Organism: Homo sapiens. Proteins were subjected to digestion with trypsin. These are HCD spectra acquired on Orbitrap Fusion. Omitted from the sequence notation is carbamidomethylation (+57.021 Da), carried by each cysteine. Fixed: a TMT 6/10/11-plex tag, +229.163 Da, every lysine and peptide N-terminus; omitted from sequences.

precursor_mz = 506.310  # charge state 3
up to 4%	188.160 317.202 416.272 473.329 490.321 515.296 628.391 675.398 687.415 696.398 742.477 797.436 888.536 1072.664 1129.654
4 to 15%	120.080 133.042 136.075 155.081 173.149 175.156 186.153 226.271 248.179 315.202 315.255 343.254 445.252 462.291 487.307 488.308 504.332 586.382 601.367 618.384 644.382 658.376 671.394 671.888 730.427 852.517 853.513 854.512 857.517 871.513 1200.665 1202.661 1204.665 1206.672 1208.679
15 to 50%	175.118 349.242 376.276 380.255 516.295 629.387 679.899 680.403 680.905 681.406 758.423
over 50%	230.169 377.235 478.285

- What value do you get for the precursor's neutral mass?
  Multiplying (m/z − 1.00728) by 3 gives a neutral mass of 1515.908 Da.

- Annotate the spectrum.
    175.118 y1
  380.255 y4(2+)
  888.536 y5
  1072.664 y7
  317.202 b1
  445.252 b2
  516.295 b3
  629.387 b4
  758.423 b5
  871.513 b6
  315.202 y3-NH3(2+)
  742.477 y4-NH3
  488.308 a3
  730.427 a5
  230.169 tag ion

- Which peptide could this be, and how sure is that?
  SQALELNKR
Chance of being right: 0.99
Alternative assignments: none in contention

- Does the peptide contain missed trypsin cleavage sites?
  1 (after K8).